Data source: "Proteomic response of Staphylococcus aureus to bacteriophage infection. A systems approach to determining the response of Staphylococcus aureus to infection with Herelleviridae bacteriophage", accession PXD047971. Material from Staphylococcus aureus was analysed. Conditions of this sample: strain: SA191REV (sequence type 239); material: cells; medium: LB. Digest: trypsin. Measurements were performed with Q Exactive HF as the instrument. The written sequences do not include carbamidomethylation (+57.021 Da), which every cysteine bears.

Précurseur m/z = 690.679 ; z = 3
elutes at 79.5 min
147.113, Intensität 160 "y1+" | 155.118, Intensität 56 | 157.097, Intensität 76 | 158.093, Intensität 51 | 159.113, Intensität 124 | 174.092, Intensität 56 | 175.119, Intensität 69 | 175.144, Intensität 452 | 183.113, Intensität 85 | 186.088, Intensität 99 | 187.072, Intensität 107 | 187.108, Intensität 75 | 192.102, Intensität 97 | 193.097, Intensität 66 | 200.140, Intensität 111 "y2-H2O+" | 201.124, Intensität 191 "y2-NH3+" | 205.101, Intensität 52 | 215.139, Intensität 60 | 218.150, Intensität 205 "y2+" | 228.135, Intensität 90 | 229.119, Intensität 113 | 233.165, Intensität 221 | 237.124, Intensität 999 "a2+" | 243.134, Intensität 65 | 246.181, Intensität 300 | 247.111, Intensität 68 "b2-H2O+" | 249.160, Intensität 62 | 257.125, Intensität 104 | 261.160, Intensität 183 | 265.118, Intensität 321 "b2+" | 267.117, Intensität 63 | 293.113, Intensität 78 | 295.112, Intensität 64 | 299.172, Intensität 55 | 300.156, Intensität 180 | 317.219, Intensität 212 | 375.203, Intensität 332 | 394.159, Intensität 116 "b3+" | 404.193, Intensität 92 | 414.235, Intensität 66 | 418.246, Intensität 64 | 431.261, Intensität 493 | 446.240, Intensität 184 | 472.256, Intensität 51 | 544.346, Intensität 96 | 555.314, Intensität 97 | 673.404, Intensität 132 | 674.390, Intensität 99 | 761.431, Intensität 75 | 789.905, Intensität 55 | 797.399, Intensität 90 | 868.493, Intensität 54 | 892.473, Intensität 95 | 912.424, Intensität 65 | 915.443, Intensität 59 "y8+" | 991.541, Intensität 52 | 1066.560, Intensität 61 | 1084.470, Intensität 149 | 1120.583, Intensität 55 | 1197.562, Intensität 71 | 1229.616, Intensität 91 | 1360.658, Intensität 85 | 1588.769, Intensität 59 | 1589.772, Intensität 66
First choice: TYEVMYIVRPNIEEDAK
Confidence: strong, 90%
Elemental formula: C92H144N22O30S
Theoretical neutral mass: 2069.0139 Da
Matched intensity: 27%
Bonds covered: 5 of 16
Protein: Small ribosomal subunit protein bS6 (rpsF, P66595)
Taxon: Staphylococcus aureus
Measured neutral mass: 2069.015 Da
Stretches of unproven order: T1-Y2, V4-R9, P10-D15